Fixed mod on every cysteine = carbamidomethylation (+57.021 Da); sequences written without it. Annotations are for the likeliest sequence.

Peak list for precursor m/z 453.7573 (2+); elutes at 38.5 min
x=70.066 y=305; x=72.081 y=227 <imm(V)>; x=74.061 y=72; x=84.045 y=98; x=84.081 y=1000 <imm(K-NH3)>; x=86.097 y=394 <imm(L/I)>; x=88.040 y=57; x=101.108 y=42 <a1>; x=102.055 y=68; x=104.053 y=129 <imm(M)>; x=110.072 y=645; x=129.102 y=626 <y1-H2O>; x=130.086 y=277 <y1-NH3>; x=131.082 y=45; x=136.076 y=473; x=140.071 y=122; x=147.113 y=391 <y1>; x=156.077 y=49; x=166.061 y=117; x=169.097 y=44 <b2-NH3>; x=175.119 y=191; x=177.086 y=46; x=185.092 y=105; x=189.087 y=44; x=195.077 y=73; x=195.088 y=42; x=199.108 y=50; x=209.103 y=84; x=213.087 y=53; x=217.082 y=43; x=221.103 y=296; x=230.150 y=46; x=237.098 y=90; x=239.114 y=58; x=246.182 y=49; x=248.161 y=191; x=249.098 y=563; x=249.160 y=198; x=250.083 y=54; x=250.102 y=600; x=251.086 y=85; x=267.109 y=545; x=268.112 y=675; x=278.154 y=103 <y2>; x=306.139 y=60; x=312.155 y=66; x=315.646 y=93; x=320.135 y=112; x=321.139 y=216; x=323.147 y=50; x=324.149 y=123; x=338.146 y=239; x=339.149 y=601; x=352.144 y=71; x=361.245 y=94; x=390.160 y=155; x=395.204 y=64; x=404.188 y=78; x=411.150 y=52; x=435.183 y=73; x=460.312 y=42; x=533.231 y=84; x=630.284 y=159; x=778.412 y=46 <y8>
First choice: KGSVSGLMK
Certainty: 90%
Modified residues: none
Formula: C38H71N11O12S
Monoisotopic mass: 905.5004 Da
Precursor error: -0.4 ppm
Bond coverage: 3 of 8
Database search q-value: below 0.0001
Neutral mass: 905.500 Da

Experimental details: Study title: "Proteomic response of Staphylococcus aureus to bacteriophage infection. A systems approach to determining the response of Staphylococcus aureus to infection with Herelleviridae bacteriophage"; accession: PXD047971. The sample under study is from Staphylococcus aureus. Sample details: strain: SA191REV (sequence type 239); material: cells; medium: LB. Digestion enzyme: trypsin. Data were collected on Q Exactive HF.